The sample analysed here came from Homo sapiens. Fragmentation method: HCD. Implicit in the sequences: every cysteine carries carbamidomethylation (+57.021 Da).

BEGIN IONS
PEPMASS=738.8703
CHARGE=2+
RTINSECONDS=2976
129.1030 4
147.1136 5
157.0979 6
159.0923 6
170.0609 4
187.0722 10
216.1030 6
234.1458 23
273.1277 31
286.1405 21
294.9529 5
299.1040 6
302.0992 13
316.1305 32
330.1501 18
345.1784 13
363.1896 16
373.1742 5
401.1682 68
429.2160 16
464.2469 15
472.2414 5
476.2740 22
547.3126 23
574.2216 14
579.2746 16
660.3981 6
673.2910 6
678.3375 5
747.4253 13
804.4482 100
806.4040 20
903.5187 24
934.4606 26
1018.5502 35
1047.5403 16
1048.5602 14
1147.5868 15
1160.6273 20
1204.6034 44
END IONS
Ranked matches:
#1 [Acetyl]-MVGEDVGSLALESK [0.99]
Mass error: +5.6 ppm | Bonds covered: 12 of 13 | Protein's organism: Homo sapiens | Precursor neutral mass: 1475.726 Da
Peak labels: 147.11 = y1, 234.15 = y2, 363.19 = y3, 476.27 = y4, 547.31 = y5, 660.40 = y6, 747.43 = y7, 804.45 = y8, 903.52 = y9, 1018.55 = y10, 1147.59 = y11, 1204.60 = y12, 273.13 = b2, 330.15 = b3, 574.22 = b5, 673.29 = b6, 129.10 = y1-18, 345.18 = y3-18, 157.10 = internal VG, 187.07 = internal GE, 286.14 = internal VGE, 302.10 = internal GED, 401.17 = internal VGED